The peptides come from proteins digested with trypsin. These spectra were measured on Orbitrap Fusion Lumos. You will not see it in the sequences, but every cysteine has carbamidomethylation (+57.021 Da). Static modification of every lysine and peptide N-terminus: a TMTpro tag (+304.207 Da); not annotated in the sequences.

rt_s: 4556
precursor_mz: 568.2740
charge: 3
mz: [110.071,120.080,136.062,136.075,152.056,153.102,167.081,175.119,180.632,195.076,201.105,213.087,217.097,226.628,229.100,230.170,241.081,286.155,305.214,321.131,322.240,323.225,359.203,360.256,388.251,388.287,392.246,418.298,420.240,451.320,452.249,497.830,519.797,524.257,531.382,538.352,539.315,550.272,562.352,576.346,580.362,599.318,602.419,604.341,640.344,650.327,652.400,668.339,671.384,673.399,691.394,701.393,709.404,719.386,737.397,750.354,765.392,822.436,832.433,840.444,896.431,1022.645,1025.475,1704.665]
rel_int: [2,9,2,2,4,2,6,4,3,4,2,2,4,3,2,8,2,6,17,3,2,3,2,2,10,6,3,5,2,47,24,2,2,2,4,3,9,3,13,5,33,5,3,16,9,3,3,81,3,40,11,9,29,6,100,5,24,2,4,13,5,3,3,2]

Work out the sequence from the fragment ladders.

Precursor: m/z 568.2740; charge: 3+; neutral mass: 1701.800 Da.

y-ion ladder, read starting at the C-terminus, from H2O plus a proton (19.018):
y1 451.320: +432.302 = K(+304.21)
y2 580.362: +129.042 = E
y3 709.404: +129.042 = E
y4 840.444: +131.040 = M
Subtract the last y ion from the whole peptide (MH+): 862.36 = a gap of unknown composition

b series read N-terminus first; origin at a proton (1.007):
b1 452.249: +451.242 = M(+15.99) with the terminal +304.21
b2 599.318: +147.069 = F

Across the two ladders, b 599.318 to the complement of y 840.444: 264.05 = a gap of unknown composition

From these steps alone: M[Oxidation]F<264.05>MEEK.

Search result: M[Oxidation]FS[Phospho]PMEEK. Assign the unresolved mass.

Gap 264.05 -> S[Phospho]P (264.051)
The peptide's calculated mass is 1701.800 Da.

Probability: 0.99
Ions assigned: 451.320 y1, 580.362 y2, 709.404 y3, 840.444 y4, 452.249 b1, 599.318 b2, 562.352 y2-H2O, 691.394 y3-H2O, 822.436 y4-H2O, 668.339 b3-H3PO4, 765.392 b4-H3PO4, 896.431 b5-H3PO4, 1025.475 b6-H3PO4, 201.105 int. PM-CO, 229.100 int. PM, 120.080 imm F, 305.214 tag ion